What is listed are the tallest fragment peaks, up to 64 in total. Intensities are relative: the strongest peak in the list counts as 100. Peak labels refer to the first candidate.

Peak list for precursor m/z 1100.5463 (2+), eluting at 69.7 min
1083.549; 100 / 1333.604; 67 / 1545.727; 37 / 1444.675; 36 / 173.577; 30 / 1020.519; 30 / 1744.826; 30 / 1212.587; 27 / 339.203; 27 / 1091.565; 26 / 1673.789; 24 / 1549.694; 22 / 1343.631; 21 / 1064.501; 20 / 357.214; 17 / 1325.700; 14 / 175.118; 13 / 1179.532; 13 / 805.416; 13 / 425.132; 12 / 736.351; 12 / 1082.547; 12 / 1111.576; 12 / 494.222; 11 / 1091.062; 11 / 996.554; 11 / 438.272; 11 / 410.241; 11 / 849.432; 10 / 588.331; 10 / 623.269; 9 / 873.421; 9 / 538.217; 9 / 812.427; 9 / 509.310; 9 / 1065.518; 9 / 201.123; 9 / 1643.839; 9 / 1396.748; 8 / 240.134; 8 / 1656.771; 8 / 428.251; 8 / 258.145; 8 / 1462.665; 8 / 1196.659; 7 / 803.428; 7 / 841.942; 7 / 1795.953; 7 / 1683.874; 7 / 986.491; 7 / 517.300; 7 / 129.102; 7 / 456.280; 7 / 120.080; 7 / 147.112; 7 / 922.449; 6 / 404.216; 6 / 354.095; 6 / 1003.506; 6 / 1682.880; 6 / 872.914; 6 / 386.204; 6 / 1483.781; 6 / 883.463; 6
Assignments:
175.12,y1 +R
494.22,y4 +AC[Methylthio]V
623.27,y5 +E
736.35,y6 +L
849.43,y7 +L
986.49,y8 +H
1083.55,y9 +P
1212.59,y10 +E
1343.63,y11 +M
1444.68,y12 +T
1545.73,y13 +T
1673.79,y14 +Q
1744.83,y15 +A
872.91,y15^2+
922.45,y16^2+ +V
357.21,b4
456.28,b5 +V
1656.77,y14-NH3
339.20,b4-H2O
438.27,b5-H2O
509.31,b6-H2O
129.10,a2
201.12,internal-VT
240.13,internal-GVT-H2O
258.15,internal-GVT
873.42,y15^2+ isotope
Ranked matches:
  VGVTVAQTTMEPHLLEAC[Methylthio]VR: 0.98
Molecular formula: C93H158N26O29S3 | Theoretical neutral mass: 2199.0850 Da | Matched intensity: 50% | Backbone bonds with an ion: 14 of 19 | Protein match: Glutamine--tRNA ligase (Qars1, Q8BML9) | Measured neutral mass: 2199.078 Da | Order taken from the database: V1-T4, A17-V19

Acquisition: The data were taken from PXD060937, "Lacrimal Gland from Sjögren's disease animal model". Sample origin: Mus musculus. Sample details: material: lacrimal gland; strain: BALB/c; health: healthy control; time: 38 weeks of age; extract: urea lysate, S-Trap tryptic digest. Protease used: trypsin. Which instrument and fragmentation? Orbitrap Fusion ETD and HCD.